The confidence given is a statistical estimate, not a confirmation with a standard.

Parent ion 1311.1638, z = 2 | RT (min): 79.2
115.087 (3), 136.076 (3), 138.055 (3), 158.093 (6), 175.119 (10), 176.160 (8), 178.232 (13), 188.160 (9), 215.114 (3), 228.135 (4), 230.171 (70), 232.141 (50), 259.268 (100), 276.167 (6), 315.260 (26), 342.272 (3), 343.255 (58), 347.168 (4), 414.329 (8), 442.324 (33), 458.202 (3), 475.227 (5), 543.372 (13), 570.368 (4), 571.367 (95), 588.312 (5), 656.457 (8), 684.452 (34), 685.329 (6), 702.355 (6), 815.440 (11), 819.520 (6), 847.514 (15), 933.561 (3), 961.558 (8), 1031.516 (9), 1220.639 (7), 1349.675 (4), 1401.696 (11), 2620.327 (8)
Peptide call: [TMT6plex]-LVEIYNSGDEQISELNIQDGR
Confidence in the match: high, 99%
Modifications: a TMT 6/10/11-plex tag on the N-terminus
Elemental formula: C109[13C]4H182N29[15N]O41
Calculated monoisotopic mass: 2620.3183 Da
Error: -2.0 ppm
Intensity explained: 77%
Cleavages seen: 16 of 20
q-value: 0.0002
Protein match: Signal recognition particle receptor FtsY (ftsY, P51835)
Position in protein: 99-119
Protein's organism: Bacillus subtilis
Observed mass: 2620.313 Da
Annotated peaks: 136.076 [immonium Y], 158.093 [y1-17], 175.119 [y1], 215.114 [y2-17], 228.135 [internal LN], 230.171 [intact tag], 232.141 [y2], 315.260 [a1], 343.255 [b1], 347.168 [y3], 414.329 [a2], 442.324 [b2], 458.202 [y4-17], 475.227 [y4], 543.372 [a3], 571.367 [b3], 588.312 [y5], 656.457 [a4], 684.452 [b4], 685.329 [y6-17], 702.355 [y6], 815.440 [y7], 819.520 [a5], 847.514 [b5], 933.561 [a6], 961.558 [b6], 1031.516 [y9], 1220.639 [b9], 1349.675 [b10], 1401.696 [y12]

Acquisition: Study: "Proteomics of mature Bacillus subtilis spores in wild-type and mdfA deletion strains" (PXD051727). The specimen is from Bacillus subtilis PY79. Conditions of this sample: strain: PY79; material: mature spores; extract: high pH reversed-phase peptide fraction; fraction: 1. The peptides come from proteins digested with trypsin. Spectra from Orbitrap Fusion.